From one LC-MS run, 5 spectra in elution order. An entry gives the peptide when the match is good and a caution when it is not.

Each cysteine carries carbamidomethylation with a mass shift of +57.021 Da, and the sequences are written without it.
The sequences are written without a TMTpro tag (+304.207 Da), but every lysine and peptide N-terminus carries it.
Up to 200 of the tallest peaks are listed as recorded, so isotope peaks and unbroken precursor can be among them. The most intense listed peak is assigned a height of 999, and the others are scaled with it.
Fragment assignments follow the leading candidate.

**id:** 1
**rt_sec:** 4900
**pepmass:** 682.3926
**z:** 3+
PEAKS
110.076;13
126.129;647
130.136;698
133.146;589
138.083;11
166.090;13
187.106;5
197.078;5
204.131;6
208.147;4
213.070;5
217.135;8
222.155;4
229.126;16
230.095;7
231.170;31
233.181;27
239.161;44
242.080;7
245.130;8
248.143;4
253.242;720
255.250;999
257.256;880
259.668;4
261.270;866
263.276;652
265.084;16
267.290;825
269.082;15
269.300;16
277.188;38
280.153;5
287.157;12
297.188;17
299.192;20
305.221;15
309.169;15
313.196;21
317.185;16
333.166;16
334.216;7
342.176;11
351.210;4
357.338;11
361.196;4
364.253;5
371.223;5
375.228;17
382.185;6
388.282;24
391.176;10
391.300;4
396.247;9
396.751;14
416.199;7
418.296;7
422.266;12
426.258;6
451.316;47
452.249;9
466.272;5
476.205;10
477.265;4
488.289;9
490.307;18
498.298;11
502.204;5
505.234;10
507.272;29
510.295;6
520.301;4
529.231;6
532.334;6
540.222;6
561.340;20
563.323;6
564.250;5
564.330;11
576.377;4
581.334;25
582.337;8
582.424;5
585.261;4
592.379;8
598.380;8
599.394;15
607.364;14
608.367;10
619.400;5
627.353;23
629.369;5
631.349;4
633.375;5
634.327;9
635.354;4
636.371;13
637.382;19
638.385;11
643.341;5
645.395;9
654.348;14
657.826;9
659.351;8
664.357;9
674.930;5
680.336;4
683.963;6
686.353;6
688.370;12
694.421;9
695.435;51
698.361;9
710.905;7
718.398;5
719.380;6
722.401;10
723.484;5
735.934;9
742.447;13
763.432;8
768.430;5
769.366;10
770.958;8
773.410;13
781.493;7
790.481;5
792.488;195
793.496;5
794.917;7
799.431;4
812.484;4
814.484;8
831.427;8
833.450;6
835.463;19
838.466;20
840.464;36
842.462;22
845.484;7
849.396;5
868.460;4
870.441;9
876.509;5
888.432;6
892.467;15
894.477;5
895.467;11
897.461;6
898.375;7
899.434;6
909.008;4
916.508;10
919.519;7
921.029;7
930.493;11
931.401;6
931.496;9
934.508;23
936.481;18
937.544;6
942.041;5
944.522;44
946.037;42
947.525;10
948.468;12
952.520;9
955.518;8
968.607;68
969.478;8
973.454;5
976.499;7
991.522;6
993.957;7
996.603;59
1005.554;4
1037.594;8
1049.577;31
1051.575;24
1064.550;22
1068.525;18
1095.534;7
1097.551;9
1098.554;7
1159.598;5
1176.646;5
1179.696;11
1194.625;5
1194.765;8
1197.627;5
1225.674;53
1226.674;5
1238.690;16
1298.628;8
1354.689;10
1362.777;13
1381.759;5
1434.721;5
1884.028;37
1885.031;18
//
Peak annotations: {"451.316": "y1", "598.380": "y2", "695.435": "y3", "792.488": "y4", "396.751": "y4^2", "952.520": "y5", "1049.577": "y6", "507.272": "b2", "996.603": "b4", "627.353": "b6^2", "364.253": "a1", "968.607": "a4", "126.129": "reporter ion", "130.136": "reporter ion", "133.146": "reporter ion", "793.496": "y4 M+1"}
Assignment: SDGKPCPPFK - strong
Formula: C74[13C]21H152N16[15N]6O24S; Backbone bonds with an ion: 7 of 9; Neutral mass: 2044.156 Da

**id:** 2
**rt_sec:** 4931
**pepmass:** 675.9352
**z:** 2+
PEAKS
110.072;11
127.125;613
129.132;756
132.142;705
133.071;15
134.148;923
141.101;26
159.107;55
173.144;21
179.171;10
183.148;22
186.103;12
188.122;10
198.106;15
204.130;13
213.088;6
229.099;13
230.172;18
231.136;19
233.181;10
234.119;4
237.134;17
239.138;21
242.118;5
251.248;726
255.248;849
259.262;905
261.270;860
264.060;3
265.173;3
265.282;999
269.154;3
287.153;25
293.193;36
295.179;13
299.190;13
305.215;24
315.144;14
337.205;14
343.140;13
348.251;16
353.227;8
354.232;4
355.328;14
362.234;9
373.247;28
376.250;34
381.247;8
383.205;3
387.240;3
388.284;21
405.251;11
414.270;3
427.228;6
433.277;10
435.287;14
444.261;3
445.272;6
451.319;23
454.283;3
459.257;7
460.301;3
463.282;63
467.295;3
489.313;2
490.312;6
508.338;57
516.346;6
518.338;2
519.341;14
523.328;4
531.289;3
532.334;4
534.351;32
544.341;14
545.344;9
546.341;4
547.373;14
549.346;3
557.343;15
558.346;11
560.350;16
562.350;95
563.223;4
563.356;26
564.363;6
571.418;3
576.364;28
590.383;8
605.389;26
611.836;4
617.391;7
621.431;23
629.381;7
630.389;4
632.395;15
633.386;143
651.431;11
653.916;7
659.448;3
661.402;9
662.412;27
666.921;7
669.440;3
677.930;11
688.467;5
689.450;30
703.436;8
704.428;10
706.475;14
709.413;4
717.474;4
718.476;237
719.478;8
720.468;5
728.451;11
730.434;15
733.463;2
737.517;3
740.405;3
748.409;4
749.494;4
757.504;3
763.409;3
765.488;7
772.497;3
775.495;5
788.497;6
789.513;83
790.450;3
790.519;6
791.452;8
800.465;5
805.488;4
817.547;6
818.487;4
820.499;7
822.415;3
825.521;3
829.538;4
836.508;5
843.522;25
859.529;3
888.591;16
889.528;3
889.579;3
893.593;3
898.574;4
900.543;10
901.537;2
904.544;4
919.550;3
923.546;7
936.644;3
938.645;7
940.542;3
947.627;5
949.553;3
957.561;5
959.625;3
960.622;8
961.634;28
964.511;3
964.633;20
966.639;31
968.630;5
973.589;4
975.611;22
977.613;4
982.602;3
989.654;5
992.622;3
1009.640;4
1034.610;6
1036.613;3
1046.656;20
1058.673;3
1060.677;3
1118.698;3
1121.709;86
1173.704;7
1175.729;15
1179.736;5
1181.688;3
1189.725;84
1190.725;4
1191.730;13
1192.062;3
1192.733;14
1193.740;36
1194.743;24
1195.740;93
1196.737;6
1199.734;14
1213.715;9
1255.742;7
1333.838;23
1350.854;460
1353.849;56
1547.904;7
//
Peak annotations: {"451.319": "y1", "508.338": "y2", "718.476": "y4", "789.513": "y5", "975.611": "y7", "376.250": "b1", "463.282": "b2", "562.350": "b3", "633.386": "b4", "730.434": "b5", "843.522": "b6", "900.543": "b7", "445.272": "b2-H2O", "544.341": "b3-H2O", "435.287": "a2", "534.351": "a3", "605.389": "a4", "666.921": "p-H2O^2", "1350.854": "p", "305.215": "tag ion", "127.125": "reporter ion", "129.132": "reporter ion", "132.142": "reporter ion", "134.148": "reporter ion", "545.344": "b3-H2O M+1", "563.356": "b3 M+1", "564.363": "b3 M+2", "719.478": "y4 M+1", "790.519": "y5 M+1"}
Assignment: ASVAPLGK - strong
Formula: C49[13C]14H109N11[15N]4O16; Backbone bonds with an ion: 7 of 7; Neutral mass: 1349.856 Da

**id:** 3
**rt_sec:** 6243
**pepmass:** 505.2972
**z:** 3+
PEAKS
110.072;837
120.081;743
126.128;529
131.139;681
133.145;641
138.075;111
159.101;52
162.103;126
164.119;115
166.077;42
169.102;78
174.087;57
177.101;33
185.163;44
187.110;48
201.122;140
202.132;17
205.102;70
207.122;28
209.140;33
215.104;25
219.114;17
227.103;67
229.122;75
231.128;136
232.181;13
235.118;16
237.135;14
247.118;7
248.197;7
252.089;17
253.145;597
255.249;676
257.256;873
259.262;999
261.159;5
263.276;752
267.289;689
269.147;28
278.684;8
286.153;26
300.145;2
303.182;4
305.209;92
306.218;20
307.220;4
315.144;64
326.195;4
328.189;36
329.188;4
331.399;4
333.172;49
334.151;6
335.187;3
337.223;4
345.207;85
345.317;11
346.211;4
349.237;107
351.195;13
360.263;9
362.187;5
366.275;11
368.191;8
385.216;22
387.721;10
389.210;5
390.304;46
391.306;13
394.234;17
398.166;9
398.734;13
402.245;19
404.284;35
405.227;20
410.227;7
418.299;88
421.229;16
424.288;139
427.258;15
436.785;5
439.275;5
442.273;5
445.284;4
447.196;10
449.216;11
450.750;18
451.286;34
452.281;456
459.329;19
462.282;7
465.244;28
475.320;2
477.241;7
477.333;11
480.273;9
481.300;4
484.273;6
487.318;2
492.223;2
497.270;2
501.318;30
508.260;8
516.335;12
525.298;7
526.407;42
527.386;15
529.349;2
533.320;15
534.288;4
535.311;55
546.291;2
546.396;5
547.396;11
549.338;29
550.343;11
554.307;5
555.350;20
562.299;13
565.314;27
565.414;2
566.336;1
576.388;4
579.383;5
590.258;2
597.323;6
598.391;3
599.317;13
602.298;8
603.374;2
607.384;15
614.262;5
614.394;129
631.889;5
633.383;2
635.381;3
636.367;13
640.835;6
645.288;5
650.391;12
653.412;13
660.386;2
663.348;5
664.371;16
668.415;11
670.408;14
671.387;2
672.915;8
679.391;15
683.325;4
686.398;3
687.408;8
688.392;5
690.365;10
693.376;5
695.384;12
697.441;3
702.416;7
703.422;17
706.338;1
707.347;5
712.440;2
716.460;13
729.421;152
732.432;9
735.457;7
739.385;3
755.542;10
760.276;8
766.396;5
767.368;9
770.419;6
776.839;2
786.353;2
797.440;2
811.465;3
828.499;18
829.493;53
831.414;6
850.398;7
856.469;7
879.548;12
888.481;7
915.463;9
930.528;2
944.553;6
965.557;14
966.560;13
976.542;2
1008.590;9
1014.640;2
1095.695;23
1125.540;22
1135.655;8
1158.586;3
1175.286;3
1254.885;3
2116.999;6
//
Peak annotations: {"303.182": "y2", "402.245": "y3", "501.318": "y4", "614.394": "y5", "729.421": "y6", "828.499": "y7", "965.557": "y8", "452.281": "b1", "549.338": "b2", "686.398": "b3", "450.750": "b5^2", "286.153": "y2-NH3", "385.216": "y3-NH3", "811.465": "y7-NH3", "424.288": "a1", "328.189": "internal VDL", "427.258": "internal VDLV", "449.216": "internal PHVD", "465.244": "internal HVDL", "562.299": "internal PHVDL", "110.072": "immonium H", "120.081": "immonium F", "126.128": "reporter ion", "131.139": "reporter ion", "133.145": "reporter ion", "550.343": "b2 M+1", "966.560": "y8 M+1"}
Assignment: FPHVDLVVQR - very strong
Formula: C64[13C]7H113N17[15N]2O17; Backbone bonds with an ion: 8 of 9; Protein: Niban apoptosis regulator 1 (Niban1, G3H9S0); Neutral mass: 1512.870 Da

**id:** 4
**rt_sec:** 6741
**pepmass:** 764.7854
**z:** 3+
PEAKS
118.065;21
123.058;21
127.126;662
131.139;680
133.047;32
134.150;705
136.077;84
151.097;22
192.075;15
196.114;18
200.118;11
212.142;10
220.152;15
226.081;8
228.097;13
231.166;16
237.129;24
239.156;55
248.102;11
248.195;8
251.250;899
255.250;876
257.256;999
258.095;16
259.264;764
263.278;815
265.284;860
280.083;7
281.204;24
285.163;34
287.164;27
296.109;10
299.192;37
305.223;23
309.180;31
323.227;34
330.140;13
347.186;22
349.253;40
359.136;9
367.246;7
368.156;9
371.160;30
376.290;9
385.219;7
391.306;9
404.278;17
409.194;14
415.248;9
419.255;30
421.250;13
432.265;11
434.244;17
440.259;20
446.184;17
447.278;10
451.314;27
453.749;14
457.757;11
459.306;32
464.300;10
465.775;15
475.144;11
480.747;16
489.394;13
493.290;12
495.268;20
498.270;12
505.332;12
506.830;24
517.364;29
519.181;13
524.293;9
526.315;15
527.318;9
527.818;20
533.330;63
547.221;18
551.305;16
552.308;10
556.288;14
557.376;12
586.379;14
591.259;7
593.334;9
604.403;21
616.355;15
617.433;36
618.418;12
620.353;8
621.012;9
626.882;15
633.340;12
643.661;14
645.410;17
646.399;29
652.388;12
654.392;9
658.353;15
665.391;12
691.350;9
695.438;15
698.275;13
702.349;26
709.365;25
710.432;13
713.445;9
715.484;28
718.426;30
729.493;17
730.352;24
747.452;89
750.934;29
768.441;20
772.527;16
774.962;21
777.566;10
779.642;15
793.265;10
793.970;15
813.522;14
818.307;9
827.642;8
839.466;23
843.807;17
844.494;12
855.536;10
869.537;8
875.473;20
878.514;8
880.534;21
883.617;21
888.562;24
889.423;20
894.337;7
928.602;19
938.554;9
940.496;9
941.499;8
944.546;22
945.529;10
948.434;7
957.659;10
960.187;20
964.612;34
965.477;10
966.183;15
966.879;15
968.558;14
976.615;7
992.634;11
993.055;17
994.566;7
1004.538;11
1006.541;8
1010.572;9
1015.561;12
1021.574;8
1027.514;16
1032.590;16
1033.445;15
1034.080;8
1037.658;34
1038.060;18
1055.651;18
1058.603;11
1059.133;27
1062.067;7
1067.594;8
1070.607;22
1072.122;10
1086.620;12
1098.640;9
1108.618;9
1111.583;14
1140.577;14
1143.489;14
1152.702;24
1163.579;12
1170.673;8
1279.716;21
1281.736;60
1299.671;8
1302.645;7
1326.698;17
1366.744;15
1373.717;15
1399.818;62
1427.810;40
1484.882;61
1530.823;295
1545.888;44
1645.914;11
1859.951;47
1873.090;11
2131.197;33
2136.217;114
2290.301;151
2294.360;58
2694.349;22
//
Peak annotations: {"451.314": "y1", "883.617": "y2", "506.830": "y3^2", "1545.888": "y7", "880.534": "y9^2", "1873.090": "y10", "533.330": "b2", "646.399": "b3", "747.452": "b4", "844.494": "b5", "1004.538": "b6", "505.332": "a2", "618.418": "a3", "136.077": "immonium Y", "127.126": "reporter ion", "131.139": "reporter ion", "134.150": "reporter ion"}
Assignment: DLLTPCYIEKK - strong
Formula: C86[13C]21H177N17[15N]6O28S; Backbone bonds with an ion: 9 of 10; Neutral mass: 2291.334 Da

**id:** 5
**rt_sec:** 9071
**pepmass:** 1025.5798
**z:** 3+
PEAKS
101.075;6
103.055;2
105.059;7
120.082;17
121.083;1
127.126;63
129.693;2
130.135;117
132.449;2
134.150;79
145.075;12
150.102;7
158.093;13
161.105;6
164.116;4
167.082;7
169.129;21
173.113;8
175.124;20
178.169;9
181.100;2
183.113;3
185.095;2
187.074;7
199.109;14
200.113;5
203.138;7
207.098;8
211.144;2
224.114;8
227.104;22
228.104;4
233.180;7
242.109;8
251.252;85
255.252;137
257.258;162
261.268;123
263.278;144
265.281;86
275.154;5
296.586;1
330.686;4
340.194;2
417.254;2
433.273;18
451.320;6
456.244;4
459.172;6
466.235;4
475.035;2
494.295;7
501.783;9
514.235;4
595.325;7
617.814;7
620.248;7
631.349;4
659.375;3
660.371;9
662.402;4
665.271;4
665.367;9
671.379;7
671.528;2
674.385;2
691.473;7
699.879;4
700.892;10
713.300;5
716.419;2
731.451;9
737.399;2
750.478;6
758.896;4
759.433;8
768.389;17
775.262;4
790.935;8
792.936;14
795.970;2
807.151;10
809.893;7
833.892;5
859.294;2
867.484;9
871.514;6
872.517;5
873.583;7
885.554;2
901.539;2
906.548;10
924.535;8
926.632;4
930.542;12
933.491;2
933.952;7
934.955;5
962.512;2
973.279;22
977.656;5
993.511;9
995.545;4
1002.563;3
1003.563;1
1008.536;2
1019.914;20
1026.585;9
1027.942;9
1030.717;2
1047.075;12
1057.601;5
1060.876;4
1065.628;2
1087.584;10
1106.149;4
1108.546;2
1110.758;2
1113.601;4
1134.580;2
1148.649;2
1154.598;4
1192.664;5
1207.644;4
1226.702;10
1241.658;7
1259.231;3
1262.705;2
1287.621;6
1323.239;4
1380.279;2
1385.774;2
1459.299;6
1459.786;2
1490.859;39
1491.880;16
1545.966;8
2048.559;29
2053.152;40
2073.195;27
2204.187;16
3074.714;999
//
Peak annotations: {"662.402": "y5", "1490.859": "y10", "867.484": "y13^2", "2073.195": "y16", "2204.187": "y17", "433.273": "b1", "659.375": "b3", "871.514": "b5", "1002.563": "b6", "1057.601": "b14^2", "1106.149": "b15^2", "158.093": "y1-NH3", "1385.774": "b20-NH3^2", "1019.914": "p-NH3^3", "3074.714": "p", "120.082": "immonium F", "127.126": "reporter ion", "130.135": "reporter ion", "134.150": "reporter ion", "872.517": "b5 M+1", "1003.563": "b6 M+1"}
Assignment: QPEVLMPELGSVPKPSDFQVLR - weak
Neutral mass: 3073.718 Da

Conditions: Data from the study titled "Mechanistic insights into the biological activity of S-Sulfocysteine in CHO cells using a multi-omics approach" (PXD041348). Source organism: Cricetulus griseus. Recorded for this sample: run type: fraction series; strain: CHO-K1 GS; material: cells; extract: tryptic peptides, high pH reversed-phase fraction; fraction: fraction 4. The protein sample was treated with trypsin for digestion. MS/MS acquired on timsTOF Pro.